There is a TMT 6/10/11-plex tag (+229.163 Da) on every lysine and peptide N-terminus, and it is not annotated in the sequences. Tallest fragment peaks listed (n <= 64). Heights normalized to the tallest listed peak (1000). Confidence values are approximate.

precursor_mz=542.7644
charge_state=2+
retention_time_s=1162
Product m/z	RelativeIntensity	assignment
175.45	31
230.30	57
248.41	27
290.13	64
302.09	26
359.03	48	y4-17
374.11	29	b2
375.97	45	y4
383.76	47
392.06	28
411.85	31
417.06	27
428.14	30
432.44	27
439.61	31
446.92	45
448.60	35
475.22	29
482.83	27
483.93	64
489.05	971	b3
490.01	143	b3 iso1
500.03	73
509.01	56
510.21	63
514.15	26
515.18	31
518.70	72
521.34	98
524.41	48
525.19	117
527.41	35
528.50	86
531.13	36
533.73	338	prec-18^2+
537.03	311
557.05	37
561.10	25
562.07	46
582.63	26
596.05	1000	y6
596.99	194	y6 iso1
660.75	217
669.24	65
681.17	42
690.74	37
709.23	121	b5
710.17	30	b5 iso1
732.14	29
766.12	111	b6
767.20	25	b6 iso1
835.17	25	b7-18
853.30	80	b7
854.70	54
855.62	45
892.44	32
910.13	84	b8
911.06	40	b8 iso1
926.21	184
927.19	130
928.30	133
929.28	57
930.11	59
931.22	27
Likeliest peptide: GSDGYGSGR (confidence 0.95)
Modified residues: only the fixed ones | Chemical formula: C41[13C]4H70N13[15N]O17 | Calculated monoisotopic mass: 1083.5148 Da | Precursor mass error: -0.5 ppm | Bonds covered: 6 of 8 | From protein: Heterogeneous nuclear ribonucleoproteins A2/B1 (HNRNPA2B1, P22626) | Position in protein: 230-238 | Protein's organism: Homo sapiens | Specificity: one end was not made by the enzyme | Stretches of unproven order: G1-S2, G4-Y5

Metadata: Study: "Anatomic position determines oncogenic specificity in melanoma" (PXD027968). The origin of the sample is Homo sapiens. Sample conditions: strain: WM3918; material: melanoma cells; genotype: CRKL overexpression; extract: anti-V5 immunoprecipitation; multiplexed groups: V5-tagged CRKL bait (6 replicates) and untagged CRKL control (5 replicates). The proteins were cleaved with trypsin. Precursors were fragmented using CID; instrument: Orbitrap Fusion Lumos. Low-resolution MS/MS; allow 0.5 m/z on fragment masses.